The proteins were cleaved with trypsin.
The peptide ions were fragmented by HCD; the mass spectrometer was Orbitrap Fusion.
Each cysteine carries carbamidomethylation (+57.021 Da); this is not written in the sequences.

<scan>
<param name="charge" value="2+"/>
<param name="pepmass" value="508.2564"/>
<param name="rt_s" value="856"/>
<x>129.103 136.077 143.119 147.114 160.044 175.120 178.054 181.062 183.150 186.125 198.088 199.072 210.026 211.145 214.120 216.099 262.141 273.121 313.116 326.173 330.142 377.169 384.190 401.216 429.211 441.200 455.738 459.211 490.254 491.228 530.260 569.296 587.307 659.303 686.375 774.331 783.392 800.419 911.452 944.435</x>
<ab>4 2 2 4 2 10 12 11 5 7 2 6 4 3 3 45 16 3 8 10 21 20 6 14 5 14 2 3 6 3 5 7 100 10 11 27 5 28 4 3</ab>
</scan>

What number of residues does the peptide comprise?
Number of residues: 9.

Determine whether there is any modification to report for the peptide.
Negative.

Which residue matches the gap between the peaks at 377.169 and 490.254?
The difference is 113.085, which corresponds to leucine or isoleucine (L/I), residue mass 113.084.

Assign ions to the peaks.
147.114 [y1], 262.141 [y2], 377.169 [y3], 490.254 [y4], 587.307 [y5], 686.375 [y6], 800.419 [y7], 216.099 [b2], 330.142 [b3], 429.211 [b4], 129.103 [y1-H2O], 569.296 [y5-H2O], 783.392 [y7-NH3], 911.452 [y8-NH3], 455.738 [y8-H2O(2+)], 198.088 [b2-H2O], 199.072 [b2-NH3], 313.116 [b3-NH3], 401.216 [a4], 183.150 [internal PI-CO], 186.125 [internal NV-CO], 211.145 [internal PI], 214.120 [internal NV], 326.173 [internal PID], 441.200 [internal PIDD]

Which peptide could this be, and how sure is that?
SQNVPIDDK (0.99)

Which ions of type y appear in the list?
y1, y2, y3, y4, y5, y6 and y7.

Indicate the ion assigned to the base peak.
m/z: 587.307 | Ion: y5 | Description: the last 5 residues (PIDDK), charge 1+

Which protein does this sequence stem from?
DNA-directed RNA polymerase subunit beta' (rpoC, Q1Q127, Kuenenia stuttgartiensis), residues 1218 to 1226.